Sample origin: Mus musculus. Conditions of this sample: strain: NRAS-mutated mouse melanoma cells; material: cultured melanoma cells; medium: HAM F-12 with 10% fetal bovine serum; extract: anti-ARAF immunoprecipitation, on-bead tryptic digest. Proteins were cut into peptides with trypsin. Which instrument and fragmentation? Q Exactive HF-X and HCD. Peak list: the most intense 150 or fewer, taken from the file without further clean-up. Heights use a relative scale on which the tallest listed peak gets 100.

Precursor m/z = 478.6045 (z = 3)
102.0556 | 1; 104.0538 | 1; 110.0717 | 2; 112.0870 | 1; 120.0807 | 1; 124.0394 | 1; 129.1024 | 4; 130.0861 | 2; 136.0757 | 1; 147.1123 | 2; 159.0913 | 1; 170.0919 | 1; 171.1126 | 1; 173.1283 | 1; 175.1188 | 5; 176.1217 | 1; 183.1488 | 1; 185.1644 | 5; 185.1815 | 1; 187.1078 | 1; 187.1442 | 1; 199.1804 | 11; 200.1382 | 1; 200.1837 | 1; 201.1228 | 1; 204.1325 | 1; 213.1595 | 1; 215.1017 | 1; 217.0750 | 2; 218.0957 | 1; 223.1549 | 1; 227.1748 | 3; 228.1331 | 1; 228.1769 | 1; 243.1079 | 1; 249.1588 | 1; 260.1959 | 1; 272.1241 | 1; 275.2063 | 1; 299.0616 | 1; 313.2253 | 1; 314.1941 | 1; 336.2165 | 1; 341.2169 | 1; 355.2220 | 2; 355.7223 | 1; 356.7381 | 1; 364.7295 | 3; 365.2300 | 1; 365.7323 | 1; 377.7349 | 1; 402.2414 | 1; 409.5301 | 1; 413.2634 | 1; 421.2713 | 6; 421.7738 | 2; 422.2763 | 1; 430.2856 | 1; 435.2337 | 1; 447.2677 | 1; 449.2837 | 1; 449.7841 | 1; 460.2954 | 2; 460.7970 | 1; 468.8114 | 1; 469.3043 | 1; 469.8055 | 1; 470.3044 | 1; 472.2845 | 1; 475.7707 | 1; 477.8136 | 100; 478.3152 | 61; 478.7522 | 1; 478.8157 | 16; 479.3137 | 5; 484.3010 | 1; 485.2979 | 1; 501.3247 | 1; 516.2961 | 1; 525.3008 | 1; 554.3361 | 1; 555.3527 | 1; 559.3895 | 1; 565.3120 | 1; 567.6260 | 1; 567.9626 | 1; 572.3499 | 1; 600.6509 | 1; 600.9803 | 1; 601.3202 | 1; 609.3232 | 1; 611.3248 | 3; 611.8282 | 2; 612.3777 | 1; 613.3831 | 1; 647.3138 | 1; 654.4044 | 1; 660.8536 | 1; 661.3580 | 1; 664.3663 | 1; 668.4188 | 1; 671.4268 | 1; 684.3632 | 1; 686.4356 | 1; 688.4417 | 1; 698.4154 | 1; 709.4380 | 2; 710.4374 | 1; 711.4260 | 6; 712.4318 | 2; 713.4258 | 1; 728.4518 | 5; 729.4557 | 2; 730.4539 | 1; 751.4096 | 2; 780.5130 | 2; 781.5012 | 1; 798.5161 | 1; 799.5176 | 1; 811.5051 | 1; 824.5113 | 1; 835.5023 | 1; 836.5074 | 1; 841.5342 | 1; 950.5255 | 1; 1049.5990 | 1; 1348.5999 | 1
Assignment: LVGDVDFEGVKKK 0.99
Precursor error: -0.6 ppm
Bonds covered: 9 of 12
Source protein: Bifunctional methylenetetrahydrofolate dehydrogenase/cyclohydrolase, mitochondrial (Mthfd2, P18155)
Protein positions: 289-301
Species: Mus musculus
Residues the ladder does not order: G3-D4, G9-K11
Fragment matches: 102.0556 [immonium E], 120.0807 [immonium F], 129.1024 [y1-H2O], 130.0861 [y1-NH3], 147.1123 [y1], 185.1644 [a2], 213.1595 [b2], 275.2063 [y2], 475.7707 [y8 2+], 516.2961 [y9-H2O 2+], 525.3008 [y9 2+], 559.3895 [y5], 611.3248 [y11 2+], 611.8282 [y11 2+ iso1], 660.8536 [y12 2+], 661.3580 [y12 2+ iso1], 688.4417 [y6], 835.5023 [y7], 836.5074 [y7 iso1], 950.5255 [y8], 1049.5990 [y9]